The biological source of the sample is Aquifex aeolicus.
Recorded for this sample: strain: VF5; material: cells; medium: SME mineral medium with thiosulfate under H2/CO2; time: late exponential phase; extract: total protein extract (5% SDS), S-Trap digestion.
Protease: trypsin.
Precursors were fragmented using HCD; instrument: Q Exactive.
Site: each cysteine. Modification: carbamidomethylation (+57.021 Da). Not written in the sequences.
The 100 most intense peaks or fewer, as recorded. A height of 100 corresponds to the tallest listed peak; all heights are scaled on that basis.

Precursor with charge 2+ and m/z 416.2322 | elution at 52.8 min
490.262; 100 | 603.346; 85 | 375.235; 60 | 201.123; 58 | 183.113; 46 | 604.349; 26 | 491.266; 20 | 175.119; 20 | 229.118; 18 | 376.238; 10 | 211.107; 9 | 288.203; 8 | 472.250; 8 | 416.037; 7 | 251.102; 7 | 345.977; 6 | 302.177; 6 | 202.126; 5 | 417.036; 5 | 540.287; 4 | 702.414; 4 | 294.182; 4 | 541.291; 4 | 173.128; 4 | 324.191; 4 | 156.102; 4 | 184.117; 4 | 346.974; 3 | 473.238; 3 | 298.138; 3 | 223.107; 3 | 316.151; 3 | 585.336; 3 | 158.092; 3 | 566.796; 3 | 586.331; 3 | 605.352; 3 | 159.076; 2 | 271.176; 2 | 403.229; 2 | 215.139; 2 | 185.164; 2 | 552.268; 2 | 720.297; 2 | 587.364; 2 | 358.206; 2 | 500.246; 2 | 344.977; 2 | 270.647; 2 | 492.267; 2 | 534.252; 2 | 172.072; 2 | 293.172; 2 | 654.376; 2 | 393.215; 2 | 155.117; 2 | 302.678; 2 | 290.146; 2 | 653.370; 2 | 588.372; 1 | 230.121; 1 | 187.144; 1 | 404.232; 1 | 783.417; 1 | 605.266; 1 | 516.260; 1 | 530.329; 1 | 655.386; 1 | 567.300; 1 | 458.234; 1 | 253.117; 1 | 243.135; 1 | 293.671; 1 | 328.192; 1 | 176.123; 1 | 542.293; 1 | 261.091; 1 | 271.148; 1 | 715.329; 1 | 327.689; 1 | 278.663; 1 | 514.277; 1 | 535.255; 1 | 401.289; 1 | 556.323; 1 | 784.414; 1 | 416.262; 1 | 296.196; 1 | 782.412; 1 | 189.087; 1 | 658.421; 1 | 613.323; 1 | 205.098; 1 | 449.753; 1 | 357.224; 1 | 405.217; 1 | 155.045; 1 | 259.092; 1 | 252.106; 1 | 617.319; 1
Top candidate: EVLDSIR 99%
Mass error: +0.1 ppm
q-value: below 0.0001
Species: Aquifex aeolicus
Observed mass: 830.450 Da
Annotated peaks: y1-NH3 158.092, y1 175.119, y1 13C 176.123, a2 201.123, a2 13C 202.126, b2-H2O 211.107, b2 229.118, b2 13C 230.121, y2-NH3 271.176, y2 288.203, y5-H2O++ 293.172, y5-H2O++ 13C 293.671, internal LDS-H2O 298.138, y5++ 302.177, y5++ 13C 302.678, internal LDS 316.151, b3-H2O 324.191, y3-H2O 357.224, y3-NH3 358.206, y3 375.235, y3 13C 376.238, y4-H2O 472.250, y4-NH3 473.238, y4 490.262, y4 13C 491.266, y4 13C2 492.267, y5-H2O 585.336, y5 603.346, y5 13C 604.349, y5 13C2 605.352, y6 702.414